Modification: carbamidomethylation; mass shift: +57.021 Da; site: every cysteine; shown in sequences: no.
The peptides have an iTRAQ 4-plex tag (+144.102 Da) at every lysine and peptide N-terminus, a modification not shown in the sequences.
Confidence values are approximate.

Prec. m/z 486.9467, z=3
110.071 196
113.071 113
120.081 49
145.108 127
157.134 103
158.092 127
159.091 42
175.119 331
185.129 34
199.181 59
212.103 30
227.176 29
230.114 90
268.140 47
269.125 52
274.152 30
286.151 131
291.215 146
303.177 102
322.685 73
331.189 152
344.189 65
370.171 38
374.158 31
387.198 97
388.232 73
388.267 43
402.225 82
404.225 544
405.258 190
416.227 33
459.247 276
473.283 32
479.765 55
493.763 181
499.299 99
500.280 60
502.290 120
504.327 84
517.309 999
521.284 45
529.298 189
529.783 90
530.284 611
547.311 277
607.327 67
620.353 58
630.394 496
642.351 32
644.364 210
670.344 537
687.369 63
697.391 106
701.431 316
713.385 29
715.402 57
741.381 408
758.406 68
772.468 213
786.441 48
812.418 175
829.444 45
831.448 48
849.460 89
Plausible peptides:
1. WAGAR[+0.9840]AAILTQR, 0.90
Formula: C62[13C]3H107N20[15N]O17; Error: -2.9 ppm; Bond coverage: 11 of 11; Protein match: Flavin-containing monooxygenase (Gm4846, B2RWH8); Taxon: Mus musculus; Precursor neutral mass: 1457.818 Da; Stretches of unproven order: none
What each peak is:
145.11  whole tag
157.13  internal-AI-CO
158.09  y1-NH3
159.09  imm. W
175.12  y1
185.13  internal-AI
199.18  internal-IL-CO
212.10  internal-TQ-H2O
227.18  internal-IL
230.11  internal-TQ
286.15  y2-NH3
303.18  y2
331.19  b1
344.19  b5^2
387.20  y3-NH3
402.23  b2
404.23  y3
459.25  b3
499.30  y4-H2O
500.28  y4-NH3
502.29  a4
517.31  y4
530.28  b4
630.39  y5
670.34  b5-NH3
687.37  b5
701.43  y6
741.38  b6-NH3
758.41  b6
772.47  y7
812.42  b7-NH3
829.44  b7

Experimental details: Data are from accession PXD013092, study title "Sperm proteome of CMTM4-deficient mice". The material is from Mus musculus. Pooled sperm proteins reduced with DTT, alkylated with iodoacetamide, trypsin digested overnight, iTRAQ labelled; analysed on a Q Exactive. Sample details: material: sperm; itraq mix: Cmtm4 knockout and wild type. Digestion of the proteins employed trypsin. The instrument in this experiment was Q Exactive.